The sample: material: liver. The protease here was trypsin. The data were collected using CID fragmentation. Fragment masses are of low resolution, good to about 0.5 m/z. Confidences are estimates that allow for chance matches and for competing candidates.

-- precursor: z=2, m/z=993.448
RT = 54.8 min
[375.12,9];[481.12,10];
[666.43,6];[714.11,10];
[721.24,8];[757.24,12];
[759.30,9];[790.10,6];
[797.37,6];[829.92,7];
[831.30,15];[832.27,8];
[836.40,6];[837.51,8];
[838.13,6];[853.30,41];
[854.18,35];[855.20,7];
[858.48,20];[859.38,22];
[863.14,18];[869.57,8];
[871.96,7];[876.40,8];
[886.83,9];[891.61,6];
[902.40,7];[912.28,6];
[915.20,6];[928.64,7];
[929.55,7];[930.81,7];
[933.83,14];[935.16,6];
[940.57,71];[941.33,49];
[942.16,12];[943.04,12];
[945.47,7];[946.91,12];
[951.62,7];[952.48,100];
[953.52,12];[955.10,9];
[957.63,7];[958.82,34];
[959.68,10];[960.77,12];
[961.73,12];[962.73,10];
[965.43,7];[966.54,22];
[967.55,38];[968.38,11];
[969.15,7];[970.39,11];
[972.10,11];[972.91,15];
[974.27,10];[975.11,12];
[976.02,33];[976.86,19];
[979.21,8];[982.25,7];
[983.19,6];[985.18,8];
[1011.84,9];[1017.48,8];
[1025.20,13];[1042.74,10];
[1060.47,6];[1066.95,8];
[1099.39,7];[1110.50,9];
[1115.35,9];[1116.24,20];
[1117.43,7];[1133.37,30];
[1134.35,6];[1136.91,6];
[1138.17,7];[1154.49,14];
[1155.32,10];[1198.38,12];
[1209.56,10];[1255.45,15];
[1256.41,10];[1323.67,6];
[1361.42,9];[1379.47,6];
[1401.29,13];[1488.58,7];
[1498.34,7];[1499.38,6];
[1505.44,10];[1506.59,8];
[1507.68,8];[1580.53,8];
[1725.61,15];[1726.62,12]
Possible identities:
* TC[Carbamidomethyl]LLNETGDEPFQYK[Carbamidomethyl]N - 0.65
* another sequence or form - 0.35
Neutral mass: 1984.881 Da
Fragment ions: 481.12 (y3 +YK[Carbamidomethyl]N), 853.30 (y6 +PFQ), 982.25 (y7 +E), 1154.49 (y9 +GD), 1255.45 (y10 +T), 863.14 (y14^2), 375.12 (b3 +TC[Carbamidomethyl]L), 1133.37 (b10), 1505.44 (b13 +PFQ), 836.40 (y6-17), 965.43 (y7-17), 714.11 (b6-17), 1115.35 (b10-18), 1116.24 (b10-17), 1488.58 (b13-17), 1117.43 (b10-17 13C), 1134.35 (b10 13C), 1155.32 (y9 13C), 1256.41 (y10 13C), 1506.59 (b13 13C)